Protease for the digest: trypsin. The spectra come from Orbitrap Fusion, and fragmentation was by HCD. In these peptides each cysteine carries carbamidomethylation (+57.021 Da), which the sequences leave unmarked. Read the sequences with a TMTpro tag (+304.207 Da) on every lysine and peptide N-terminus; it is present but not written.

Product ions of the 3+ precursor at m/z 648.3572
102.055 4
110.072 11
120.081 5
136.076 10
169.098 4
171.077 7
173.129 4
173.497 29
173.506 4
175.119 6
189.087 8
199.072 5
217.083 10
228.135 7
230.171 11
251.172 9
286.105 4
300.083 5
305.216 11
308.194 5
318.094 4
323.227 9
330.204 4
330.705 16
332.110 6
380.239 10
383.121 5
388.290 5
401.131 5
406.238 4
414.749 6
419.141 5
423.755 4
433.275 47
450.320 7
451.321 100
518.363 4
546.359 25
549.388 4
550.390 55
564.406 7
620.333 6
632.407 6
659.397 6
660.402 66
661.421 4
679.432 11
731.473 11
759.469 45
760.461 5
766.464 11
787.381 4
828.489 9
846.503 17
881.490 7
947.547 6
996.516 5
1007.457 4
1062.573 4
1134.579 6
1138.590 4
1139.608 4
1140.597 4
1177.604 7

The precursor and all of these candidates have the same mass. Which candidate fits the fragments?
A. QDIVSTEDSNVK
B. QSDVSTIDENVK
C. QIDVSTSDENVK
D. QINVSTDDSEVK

Option D. b and y ions matched in the spectrum: 4 for A, 3 for B, 5 for C and 14 for D.

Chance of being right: 99%
Fragment annotation: {"451.32": "y1 +K", "550.39": "y2 +V", "679.43": "y3 +E", "766.46": "y4 +S", "881.49": "y5 +D", "996.52": "y6 +D", "433.28": "b1 +Q", "546.36": "b2 +I", "660.40": "b3 +N", "759.47": "b4 +V", "846.50": "b5 +S", "947.55": "b6 +T", "1062.57": "b7 +D", "1177.60": "b8 +D", "661.42": "y3-H2O", "828.49": "b5-H2O", "518.36": "a2", "632.41": "a3", "731.47": "a4", "171.08": "int(ST-H2O)", "189.09": "int(ST)", "199.07": "int(TD-H2O)", "217.08": "int(TD)", "228.14": "int(IN)", "300.08": "int(DDS-H2O)", "318.09": "int(DDS)", "332.11": "int(TDD)", "419.14": "int(STDD)", "102.06": "imm(E)", "305.22": "tag ion"}